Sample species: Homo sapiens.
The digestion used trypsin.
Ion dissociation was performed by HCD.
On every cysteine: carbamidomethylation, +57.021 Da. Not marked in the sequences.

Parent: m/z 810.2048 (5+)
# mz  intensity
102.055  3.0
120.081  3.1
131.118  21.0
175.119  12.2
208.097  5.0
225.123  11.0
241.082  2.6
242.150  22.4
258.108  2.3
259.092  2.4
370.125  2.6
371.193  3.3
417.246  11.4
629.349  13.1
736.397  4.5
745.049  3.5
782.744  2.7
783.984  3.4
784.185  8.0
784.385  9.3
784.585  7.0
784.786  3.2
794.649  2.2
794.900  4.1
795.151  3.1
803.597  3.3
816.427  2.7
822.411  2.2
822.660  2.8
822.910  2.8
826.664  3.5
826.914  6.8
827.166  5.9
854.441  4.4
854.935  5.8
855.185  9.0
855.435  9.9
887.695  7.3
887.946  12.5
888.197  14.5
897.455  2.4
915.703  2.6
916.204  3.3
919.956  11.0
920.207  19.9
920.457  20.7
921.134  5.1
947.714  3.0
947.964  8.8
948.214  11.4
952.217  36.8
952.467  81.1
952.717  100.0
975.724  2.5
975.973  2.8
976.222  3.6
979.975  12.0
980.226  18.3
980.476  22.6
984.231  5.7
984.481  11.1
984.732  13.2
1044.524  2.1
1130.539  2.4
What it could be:
1. LQEEMLQREEAENTLQSFRQDVDNASLARLDLER | high
PTMs: none; Calculated monoisotopic mass: 4045.9763 Da; Error: +2.8 ppm; Intensity explained: 16%; Taxon: Homo sapiens; Neutral mass: 4045.988 Da; Order taken from the database: L1-Q2, E4-E10, Q16-D21, V22-D23, N24-D31, L32-E33
Peak identities: 102.055 -> immonium E | 120.081 -> immonium F | 175.119 -> y1 | 225.123 -> b2-NH3 | 242.150 -> b2 | 371.193 -> b3 | 417.246 -> y3 | 629.349 -> y11 2+ | 736.397 -> y13 2+ | 745.049 -> y19 3+ | 782.744 -> y20 3+ | 816.427 -> y21 3+ | 854.441 -> y22 3+ | 897.455 -> y23 3+ | 921.134 -> y24 3+ | 1044.524 -> y18-NH3 2+